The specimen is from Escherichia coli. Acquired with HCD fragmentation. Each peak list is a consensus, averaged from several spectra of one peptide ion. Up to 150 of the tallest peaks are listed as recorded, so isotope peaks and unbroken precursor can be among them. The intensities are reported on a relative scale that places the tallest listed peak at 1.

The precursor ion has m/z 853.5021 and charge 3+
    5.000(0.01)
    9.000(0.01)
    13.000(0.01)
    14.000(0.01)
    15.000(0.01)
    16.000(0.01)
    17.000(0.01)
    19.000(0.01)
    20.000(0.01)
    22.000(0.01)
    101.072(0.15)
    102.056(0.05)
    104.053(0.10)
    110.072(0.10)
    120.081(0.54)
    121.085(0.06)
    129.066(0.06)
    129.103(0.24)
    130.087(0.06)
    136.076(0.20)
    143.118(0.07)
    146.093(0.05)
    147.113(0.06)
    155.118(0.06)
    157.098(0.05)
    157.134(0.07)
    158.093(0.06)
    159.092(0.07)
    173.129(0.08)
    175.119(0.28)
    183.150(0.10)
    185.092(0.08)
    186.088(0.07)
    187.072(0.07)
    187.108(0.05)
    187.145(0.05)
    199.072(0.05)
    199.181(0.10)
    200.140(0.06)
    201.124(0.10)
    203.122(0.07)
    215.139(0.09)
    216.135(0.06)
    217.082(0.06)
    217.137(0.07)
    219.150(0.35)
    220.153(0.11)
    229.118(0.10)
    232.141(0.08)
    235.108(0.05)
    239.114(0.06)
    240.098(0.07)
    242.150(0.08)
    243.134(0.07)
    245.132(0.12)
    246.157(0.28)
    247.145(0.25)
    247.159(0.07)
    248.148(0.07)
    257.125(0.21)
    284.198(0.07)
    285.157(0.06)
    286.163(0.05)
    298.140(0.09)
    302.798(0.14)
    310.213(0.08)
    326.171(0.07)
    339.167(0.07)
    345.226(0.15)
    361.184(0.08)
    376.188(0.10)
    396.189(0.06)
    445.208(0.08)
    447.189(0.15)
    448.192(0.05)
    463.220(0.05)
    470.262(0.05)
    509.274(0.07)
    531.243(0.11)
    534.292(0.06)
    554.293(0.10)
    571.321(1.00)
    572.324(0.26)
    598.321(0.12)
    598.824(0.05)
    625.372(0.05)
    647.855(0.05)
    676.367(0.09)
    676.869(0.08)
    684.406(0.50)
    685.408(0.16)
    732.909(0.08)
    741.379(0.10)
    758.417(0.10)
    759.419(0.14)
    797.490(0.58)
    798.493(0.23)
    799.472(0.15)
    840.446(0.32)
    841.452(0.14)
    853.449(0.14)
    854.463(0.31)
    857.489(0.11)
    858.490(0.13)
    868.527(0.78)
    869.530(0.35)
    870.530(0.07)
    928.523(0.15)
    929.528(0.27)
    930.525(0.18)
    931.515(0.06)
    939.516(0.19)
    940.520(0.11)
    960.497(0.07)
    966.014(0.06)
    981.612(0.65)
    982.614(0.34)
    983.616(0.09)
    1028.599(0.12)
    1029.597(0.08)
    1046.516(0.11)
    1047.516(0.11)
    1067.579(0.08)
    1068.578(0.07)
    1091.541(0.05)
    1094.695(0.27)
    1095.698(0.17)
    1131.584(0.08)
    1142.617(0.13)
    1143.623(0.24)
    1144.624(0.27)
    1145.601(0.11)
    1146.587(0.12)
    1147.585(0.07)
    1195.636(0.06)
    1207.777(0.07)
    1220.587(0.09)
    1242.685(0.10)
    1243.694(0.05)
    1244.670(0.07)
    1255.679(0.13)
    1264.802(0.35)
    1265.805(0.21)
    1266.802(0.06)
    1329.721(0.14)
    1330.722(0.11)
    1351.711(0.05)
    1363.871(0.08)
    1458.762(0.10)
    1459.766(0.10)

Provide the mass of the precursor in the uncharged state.
M = (m/z − 1.00728) × 3 = 2557.484 Da.

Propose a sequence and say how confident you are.
1. ADSKEPLVVQQVGLLIALLPEIGR, 0.99

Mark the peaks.
- 101.072: imm. Q
- 102.056: imm. E
- 129.103: int. VG-28
- 157.098: int. VG
- 158.093: y1-17
- 175.119: y1
- 187.072: b2
- 215.139: int. EI-28
- 216.135: int. SK
- 232.141: y2
- 243.134: int. EI
- 257.125: int. QQ
- 284.198: int. GLL
- 285.157: int. QVG
- 310.213: int. PLV
- 345.226: y3
- 470.262: b9^2+
- 531.243: b5
- 534.292: b10^2+
- 554.293: y5-17
- 571.321: y5
- 572.324: y5 isotope
- 598.321: b11^2+
- 598.824: b11^2+ isotope
- 647.855: b12^2+
- 676.367: b13^2+
- 676.869: b13^2+ isotope
- 684.406: y6
- 685.408: y6 isotope
- 732.909: b14^2+
- 741.379: b7
- 797.490: y7
- 798.493: y7 isotope
- 840.446: b8
- 841.452: b8 isotope
- 868.527: y8
- 869.530: y8 isotope
- 870.530: y8 2nd isotope
- 939.516: b9
- 940.520: b9 isotope
- 981.612: y9
- 982.614: y9 isotope
- 983.616: y9 2nd isotope
- 1067.579: b10
- 1068.578: b10 isotope
- 1094.695: y10
- 1095.698: y10 isotope
- 1195.636: b11
- 1207.777: y11
- 1264.802: y12
- 1265.805: y12 isotope
- 1266.802: y12 2nd isotope
- 1363.871: y13

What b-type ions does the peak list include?
b2, b5, b7, b8, b9, b10, b11, b12, b13 and b14.

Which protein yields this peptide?
Inner membrane protein YccS (yccS, P75870), residues 678 to 701.